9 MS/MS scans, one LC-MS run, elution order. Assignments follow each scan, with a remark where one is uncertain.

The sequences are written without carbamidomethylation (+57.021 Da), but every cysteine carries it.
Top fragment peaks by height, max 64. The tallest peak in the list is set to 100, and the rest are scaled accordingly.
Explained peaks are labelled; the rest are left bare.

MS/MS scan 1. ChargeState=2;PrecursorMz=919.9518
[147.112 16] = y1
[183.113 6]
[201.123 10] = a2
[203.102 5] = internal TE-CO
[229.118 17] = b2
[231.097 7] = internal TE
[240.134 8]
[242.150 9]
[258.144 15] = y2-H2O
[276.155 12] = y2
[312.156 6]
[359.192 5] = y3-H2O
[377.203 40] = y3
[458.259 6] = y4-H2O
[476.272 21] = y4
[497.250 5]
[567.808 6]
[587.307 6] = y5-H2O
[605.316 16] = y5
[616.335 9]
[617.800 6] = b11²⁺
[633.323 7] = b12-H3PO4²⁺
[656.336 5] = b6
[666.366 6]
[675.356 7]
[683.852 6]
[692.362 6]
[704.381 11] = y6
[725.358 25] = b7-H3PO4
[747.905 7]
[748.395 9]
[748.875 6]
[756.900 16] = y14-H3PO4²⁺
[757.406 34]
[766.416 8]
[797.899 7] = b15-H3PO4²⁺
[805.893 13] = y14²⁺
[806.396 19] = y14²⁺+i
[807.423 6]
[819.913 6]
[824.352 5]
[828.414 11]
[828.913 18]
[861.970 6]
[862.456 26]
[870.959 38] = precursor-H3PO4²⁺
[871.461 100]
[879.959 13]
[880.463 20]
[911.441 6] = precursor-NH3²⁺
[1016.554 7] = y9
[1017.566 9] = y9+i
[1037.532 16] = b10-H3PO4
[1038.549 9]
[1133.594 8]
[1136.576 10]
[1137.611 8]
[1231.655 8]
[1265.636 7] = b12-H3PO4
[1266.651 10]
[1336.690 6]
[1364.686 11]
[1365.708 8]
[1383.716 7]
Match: LDSPSRS[+79.9663]PSKVEVTEK (prob. 0.90)
Monoisotopic mass: 1837.8823 Da; Mass error: +3.7 ppm

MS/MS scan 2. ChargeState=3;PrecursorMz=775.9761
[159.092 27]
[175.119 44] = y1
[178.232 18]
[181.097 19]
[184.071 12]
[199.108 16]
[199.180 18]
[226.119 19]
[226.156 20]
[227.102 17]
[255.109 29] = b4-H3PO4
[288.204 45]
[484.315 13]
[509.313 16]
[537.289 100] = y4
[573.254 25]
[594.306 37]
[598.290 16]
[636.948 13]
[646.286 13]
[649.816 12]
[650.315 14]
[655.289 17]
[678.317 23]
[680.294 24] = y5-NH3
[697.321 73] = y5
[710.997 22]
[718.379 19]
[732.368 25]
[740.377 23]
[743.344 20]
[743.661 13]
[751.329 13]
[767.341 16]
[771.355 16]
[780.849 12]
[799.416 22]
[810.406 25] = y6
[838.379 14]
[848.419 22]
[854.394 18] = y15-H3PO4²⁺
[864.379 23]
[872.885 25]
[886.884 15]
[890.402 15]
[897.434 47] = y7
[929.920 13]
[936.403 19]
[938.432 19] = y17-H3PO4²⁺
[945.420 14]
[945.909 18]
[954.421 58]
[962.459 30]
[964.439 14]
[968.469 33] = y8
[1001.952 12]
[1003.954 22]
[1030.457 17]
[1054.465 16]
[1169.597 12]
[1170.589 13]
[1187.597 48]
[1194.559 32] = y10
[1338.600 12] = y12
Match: AGGS[+79.9663]PAS[+79.9663]YHGSPEASLCPQHR (prob. 0.70); AGGS[+79.9663]PASYHGS[+79.9663]PEASLCPQHR (prob. 0.30)
These differ only in where the modification sits.

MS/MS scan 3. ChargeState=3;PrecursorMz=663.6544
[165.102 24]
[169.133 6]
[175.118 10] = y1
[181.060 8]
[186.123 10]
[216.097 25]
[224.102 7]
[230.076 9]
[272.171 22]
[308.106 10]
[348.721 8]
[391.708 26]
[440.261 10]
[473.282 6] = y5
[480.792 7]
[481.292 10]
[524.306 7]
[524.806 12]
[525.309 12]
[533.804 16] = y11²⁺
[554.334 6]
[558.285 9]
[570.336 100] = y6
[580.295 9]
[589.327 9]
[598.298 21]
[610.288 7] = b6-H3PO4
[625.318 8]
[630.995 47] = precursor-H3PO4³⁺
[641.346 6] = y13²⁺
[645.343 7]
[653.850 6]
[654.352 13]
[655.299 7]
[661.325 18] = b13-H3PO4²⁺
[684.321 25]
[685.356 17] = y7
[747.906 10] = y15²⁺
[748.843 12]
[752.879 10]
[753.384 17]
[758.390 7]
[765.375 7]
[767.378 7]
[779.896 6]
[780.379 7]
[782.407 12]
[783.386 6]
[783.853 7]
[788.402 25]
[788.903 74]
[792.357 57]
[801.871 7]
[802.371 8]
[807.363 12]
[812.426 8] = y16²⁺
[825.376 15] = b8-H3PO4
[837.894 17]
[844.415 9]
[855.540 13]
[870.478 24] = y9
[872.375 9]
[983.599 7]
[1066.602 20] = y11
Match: S[+79.9663]PTENVNTPVGKDPGLAGR (prob. 0.95)
Monoisotopic mass: 1987.9364 Da; Mass error: +2.5 ppm

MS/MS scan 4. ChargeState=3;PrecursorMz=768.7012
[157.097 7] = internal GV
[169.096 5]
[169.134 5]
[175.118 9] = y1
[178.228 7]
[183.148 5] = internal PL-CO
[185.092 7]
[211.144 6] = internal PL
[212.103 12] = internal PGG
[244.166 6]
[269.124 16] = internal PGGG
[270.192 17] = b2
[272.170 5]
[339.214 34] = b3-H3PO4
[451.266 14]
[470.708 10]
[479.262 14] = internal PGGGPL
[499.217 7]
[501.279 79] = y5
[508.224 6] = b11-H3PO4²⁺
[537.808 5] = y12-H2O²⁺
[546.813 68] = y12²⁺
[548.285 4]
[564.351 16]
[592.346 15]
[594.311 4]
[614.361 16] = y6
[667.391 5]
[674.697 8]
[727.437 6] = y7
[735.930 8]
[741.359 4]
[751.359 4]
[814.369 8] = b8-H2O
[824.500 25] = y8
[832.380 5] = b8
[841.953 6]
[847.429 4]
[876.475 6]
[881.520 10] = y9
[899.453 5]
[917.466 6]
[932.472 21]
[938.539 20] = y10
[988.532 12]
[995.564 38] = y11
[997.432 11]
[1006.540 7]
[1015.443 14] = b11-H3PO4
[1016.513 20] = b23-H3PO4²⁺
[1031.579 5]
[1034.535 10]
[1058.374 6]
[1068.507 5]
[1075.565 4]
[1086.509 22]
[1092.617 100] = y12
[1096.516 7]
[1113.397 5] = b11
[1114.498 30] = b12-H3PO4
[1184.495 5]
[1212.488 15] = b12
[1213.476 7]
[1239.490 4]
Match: RLS[+79.9663]PPGGSGS[+79.9663]GVPGGGPLLPTAGR (prob. 0.50); RLS[+79.9663]PPGGS[+79.9663]GSGVPGGGPLLPTAGR (prob. 0.45)
These differ only in where the modification sits.

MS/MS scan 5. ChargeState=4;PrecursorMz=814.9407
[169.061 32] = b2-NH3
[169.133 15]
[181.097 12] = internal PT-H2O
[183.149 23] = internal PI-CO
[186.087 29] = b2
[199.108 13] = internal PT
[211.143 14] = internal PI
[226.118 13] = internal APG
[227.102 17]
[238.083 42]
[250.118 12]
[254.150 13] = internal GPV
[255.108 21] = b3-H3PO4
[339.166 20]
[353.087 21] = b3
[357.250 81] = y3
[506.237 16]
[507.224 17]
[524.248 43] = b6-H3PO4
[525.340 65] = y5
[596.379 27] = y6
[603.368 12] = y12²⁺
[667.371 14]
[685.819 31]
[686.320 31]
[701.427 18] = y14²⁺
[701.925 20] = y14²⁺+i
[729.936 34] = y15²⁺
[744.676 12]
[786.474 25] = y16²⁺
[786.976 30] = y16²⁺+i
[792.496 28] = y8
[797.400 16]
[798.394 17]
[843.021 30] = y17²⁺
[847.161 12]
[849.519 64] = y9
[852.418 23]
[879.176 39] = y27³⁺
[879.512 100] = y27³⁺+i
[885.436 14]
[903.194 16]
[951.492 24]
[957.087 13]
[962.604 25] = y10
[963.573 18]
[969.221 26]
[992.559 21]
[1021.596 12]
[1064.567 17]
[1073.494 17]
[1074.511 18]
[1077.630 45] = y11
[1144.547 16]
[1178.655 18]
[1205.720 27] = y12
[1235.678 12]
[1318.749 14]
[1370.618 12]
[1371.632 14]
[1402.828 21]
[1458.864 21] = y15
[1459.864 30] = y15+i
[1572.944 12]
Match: GQS[+79.9663]PTAPGPTKDQGAVLLGPVKDLGPVAPAPIK (prob. 0.85)
Monoisotopic mass: 3255.7268 Da; Mass error: +2.1 ppm

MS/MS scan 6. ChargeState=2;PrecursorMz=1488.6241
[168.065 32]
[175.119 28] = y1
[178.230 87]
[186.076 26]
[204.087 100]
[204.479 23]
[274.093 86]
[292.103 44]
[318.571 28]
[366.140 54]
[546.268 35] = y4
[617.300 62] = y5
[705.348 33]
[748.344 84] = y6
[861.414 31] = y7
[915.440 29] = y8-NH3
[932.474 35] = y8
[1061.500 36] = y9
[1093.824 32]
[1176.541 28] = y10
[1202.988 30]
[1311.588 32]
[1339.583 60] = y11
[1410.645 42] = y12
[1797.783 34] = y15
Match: QEPLGSDS[+79.9663]EGVNCLAYDEAIMAQQDR (prob. 0.55); QEPLGS[+79.9663]DSEGVNCLAYDEAIMAQQDR (prob. 0.35)
These differ only in where the modification sits.

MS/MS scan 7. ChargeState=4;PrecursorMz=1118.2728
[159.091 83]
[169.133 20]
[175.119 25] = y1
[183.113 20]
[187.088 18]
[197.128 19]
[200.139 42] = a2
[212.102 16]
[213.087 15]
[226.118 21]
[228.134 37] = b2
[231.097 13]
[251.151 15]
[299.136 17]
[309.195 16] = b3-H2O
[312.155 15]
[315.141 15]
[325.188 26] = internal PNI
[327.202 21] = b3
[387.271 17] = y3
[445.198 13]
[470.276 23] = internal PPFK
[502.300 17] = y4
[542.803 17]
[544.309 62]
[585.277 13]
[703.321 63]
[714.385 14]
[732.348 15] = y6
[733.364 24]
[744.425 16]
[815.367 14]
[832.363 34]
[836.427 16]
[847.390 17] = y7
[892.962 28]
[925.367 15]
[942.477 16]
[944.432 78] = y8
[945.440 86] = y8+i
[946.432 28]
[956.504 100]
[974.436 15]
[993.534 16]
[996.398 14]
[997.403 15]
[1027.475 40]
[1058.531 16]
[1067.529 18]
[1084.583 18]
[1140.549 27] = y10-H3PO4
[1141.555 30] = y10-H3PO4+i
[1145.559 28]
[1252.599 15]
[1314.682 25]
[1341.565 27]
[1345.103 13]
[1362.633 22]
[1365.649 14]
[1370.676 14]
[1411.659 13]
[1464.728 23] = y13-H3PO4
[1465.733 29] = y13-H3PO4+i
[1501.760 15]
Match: QVVPPFKPNISGEFGLDNFDSQFTNEPVQLT[+79.9663]PDDDDIVR (prob. 0.90)
Monoisotopic mass: 4469.0741 Da; Mass error: -2.7 ppm

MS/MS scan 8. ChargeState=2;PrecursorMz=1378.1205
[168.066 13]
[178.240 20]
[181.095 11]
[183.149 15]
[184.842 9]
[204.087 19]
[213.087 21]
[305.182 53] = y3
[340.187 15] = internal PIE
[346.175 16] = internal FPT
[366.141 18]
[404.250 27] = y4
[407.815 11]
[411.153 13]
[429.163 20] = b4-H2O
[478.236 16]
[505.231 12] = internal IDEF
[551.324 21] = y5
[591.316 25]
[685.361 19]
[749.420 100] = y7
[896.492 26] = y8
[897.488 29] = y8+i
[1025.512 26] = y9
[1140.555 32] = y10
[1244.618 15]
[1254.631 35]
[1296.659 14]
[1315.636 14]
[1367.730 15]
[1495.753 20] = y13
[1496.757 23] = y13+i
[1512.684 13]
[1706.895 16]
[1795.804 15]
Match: ESETFSDSS[+79.9663]PIEIIDEFPTFVSAK (prob. 0.55); ESETFSDS[+79.9663]SPIEIIDEFPTFVSAK (prob. 0.15); ESETFS[+79.9663]DSSPIEIIDEFPTFVSAK (prob. 0.10); ES[+79.9663]ETFSDSSPIEIIDEFPTFVSAK (prob. 0.05)
These differ only in where the modification sits.

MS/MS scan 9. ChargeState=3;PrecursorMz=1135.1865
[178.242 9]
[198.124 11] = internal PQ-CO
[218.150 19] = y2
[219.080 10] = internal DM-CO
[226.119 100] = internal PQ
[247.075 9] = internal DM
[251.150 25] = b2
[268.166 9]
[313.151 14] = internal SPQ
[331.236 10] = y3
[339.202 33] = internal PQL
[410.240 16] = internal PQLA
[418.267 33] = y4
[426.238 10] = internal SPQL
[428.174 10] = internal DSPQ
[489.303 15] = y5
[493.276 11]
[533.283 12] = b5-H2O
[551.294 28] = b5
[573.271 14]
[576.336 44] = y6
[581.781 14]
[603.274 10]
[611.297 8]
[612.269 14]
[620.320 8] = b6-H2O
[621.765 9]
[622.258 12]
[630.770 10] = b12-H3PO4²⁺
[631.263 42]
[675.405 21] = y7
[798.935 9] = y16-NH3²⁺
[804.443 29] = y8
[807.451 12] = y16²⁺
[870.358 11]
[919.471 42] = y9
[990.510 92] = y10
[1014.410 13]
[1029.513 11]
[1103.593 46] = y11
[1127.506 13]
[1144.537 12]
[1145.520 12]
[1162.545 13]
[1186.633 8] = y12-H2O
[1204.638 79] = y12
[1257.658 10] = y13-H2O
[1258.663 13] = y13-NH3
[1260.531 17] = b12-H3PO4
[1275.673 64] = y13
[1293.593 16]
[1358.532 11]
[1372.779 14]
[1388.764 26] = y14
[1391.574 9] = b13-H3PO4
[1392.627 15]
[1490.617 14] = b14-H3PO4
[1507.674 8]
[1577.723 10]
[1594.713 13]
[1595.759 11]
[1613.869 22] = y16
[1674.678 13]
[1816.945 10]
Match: HLSNVSS[+79.9663]TGS[+79.9663]IDMVDSPQLATLADEVSASLAK (prob. 0.15); HLSNVS[+79.9663]STGS[+79.9663]IDMVDSPQLATLADEVSASLAK (prob. 0.15); HLS[+79.9663]NVSSTGS[+79.9663]IDMVDSPQLATLADEVSASLAK (prob. 0.15); HLS[+79.9663]NVSS[+79.9663]TGSIDMVDSPQLATLADEVSASLAK (prob. 0.10)
These differ only in where the modification sits.

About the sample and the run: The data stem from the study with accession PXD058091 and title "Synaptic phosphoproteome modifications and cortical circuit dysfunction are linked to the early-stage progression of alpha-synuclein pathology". Sample origin: Mus musculus. Protease used: trypsin. Note that the data were acquired on Orbitrap Fusion Lumos with HCD fragmentation.